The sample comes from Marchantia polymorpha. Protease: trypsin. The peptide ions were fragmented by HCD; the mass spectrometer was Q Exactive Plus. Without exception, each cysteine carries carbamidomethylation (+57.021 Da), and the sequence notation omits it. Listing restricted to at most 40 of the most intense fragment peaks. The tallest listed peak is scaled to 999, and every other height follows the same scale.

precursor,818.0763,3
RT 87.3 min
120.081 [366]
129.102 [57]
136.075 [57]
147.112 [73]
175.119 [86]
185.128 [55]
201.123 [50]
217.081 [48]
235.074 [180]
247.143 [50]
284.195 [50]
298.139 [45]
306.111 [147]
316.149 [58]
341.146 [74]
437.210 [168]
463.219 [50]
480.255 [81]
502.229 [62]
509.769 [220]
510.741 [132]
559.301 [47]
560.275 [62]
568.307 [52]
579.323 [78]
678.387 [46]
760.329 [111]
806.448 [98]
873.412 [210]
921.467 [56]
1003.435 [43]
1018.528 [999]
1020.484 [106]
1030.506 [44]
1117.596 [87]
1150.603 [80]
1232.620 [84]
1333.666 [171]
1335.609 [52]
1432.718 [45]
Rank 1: M[Oxidation]SAPVSGNIFVTDVPDQVVYAAR - 0.99
PTMs: oxidation on M1; Calculated monoisotopic mass: 2451.2104 Da; Precursor error: -1.4 ppm; Explained intensity: 82%; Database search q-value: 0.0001; Residues the ladder does not order: M1-S2, P4-V5, S6-N8, Y20-A22
Peak identities: y1 175.119, y4 480.255, y5 579.323, y6 678.387, y7 806.448, y8 921.467, y9 1018.528, y9²⁺ 509.769, y10 1117.596, y10²⁺ 559.301, y11 1232.620, y12 1333.666, b2 235.074, b3 306.111, b5 502.229, b8 760.329, b9 873.412, b10 1020.484, b13 1335.609, internal-VT 201.123, internal-TD 217.081, internal-FV 247.143, internal-VTD-H2O 298.139, internal-VTD 316.149, internal-PDQ 341.146, internal-FVTD 463.219, internal-PVSGNI 568.307, F immonium 120.081, Y immonium 136.075